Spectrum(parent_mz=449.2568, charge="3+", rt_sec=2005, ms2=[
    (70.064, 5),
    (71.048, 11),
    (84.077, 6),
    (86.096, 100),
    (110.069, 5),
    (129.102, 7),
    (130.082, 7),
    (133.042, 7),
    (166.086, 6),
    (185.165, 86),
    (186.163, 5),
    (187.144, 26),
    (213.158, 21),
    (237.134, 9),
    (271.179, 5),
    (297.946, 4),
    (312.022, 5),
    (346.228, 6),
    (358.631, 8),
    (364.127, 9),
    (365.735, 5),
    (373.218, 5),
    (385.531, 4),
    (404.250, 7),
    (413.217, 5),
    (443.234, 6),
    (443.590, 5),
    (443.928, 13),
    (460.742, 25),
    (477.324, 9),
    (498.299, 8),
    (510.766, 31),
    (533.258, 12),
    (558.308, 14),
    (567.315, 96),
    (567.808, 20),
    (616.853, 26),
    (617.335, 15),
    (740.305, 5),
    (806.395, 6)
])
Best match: IVLTIDNQSSKK
P(correct): 85%
Calculated mass: 1344.7613 Da
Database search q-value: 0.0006
Precursor neutral mass: 1344.749 Da
Residues the ladder does not order: T4-I5, D6-K12
Explained peaks: 806.40 y7; 510.77 y9++; 567.32 y10++; 616.85 y11++; 213.16 b2; 129.10 y1-H2O; 558.31 y10-H2O++; 185.17 a2; 443.59 parent-NH3+++; 86.10 immonium L/I

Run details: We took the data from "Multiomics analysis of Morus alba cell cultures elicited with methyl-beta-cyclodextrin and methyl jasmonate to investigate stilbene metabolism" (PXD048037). In terms of species, the sample is from Morus alba. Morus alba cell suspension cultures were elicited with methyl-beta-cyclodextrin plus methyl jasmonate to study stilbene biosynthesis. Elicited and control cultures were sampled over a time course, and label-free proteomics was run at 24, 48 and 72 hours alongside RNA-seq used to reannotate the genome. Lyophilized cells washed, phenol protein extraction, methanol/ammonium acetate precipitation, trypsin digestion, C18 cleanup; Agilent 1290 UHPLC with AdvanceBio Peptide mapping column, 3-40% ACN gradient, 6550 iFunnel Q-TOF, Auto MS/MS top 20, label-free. Conditions of this sample: material: suspension culture cells; extract: total protein, phenol extraction, tryptic digest; treatment: control (unelicited); time: 72 h. Digested with trypsin. The measurements used 6550 iFunnel Q-TOF LC/MS as the mass spectrometer and CID for fragmentation.